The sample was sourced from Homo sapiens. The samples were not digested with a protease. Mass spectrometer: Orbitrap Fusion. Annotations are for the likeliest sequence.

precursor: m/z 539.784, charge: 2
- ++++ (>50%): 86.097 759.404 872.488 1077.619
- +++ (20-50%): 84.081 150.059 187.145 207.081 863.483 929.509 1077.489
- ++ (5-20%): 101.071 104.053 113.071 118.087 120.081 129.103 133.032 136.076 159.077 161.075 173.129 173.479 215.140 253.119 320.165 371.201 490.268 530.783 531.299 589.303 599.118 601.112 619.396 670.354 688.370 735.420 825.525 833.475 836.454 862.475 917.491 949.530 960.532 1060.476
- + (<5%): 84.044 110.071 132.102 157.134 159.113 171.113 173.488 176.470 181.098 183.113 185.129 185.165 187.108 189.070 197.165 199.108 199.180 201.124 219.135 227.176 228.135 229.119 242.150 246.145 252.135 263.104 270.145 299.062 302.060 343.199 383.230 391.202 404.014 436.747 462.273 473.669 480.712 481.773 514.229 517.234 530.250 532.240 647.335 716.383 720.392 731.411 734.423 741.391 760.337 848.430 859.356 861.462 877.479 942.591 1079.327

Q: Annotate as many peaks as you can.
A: 150.059 y1; 207.081 y2; 320.165 y3; 391.202 y4; 589.303 y6; 343.199 b3; 490.268 b4; 688.370 b6; 759.404 b7; 872.488 b8; 436.747 b8^2; 929.509 b9; 189.070 y2-H2O; 670.354 b6-H2O; 741.391 b7-H2O; 371.201 b7-H2O^2; 462.273 a4; 731.411 a7; 530.783 precursor-H2O^2; 157.134 int(AI-CO); 171.113 int(IG); 181.098 int(PT-H2O); 185.129 int(AI); 199.108 int(PT); 242.150 int(AIG); 252.135 int(PTA-H2O); 263.104 int(DF); 270.145 int(PTA); 383.230 int(PTAI); 84.081 imm. K-NH3; 86.097 imm. L/I; 104.053 imm. M; 120.081 imm. F

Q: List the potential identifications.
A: KVDFPTAIGM
Match confidence: firm, 99%
Runners-up: none

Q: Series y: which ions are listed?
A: y1, y2, y3, y4 and y6.

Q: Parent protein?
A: Actin-like protein 6A (ACTL6A, O96019), residues 34 to 43.

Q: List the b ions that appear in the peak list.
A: b3, b4, b6, b7, b8 and b9.

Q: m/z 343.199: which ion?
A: The peak at m/z 343.199 is the ion b3, which here means the first 3 residues (KVD), charge 1+.